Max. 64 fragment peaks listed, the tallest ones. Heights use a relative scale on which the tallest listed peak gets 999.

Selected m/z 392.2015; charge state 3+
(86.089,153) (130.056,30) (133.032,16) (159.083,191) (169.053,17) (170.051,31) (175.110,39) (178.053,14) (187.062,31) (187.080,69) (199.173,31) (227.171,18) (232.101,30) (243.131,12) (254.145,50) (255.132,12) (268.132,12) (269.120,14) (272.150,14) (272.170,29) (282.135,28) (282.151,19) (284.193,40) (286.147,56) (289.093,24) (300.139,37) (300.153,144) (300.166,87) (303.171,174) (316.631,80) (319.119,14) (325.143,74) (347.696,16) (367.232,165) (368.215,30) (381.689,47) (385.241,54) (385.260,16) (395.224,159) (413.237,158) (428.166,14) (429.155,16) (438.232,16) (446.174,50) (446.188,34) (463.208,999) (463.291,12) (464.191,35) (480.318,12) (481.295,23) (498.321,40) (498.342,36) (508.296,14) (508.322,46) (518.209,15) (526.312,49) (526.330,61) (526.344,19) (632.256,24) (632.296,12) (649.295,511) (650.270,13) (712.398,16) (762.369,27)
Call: EGLLLWC[Carbamidomethyl]QR
Conf.: probable
Modifications: carbamidomethylation on C7; Chemical formula: C52H83N15O14S; Monoisotopic mass: 1173.5965 Da; Precursor error: -11.7 ppm; Cleavages seen: 4 of 8; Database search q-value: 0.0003; Measured neutral mass: 1173.583 Da; Order taken from the database: E1-L3, C7-R9
Ions assigned: y3+ (463.208) | y4+ (649.295) | y4++ (325.143) | y5+ (762.369) | y5++ (381.689) | y6++ (438.232) | b3+ (300.153) | b4+ (413.237) | b5+ (526.330) | b6+ (712.398) | y2-NH3+ (286.147) | y3-NH3+ (446.188) | y4-NH3+ (632.256) | y4-NH3++ (316.631) | b4-H2O+ (395.224) | b5-H2O+ (508.322) | a4+ (385.241)

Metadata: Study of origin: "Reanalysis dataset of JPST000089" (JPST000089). Taxonomy: Homo sapiens. Fibroblast protein digest analysed without prefractionation on a 2 m monolithic silica C18 capillary column, TripleTOF 5600; searched with ProteinPilot, X!Tandem and Comet against UniProt/Swiss-Prot human, 1% FDR by target-decoy. Sample details: strain: TIG-120; material: dermal fibroblast cells. Peptides were generated by digestion with trypsin. Spectra were acquired on TripleTOF 5600.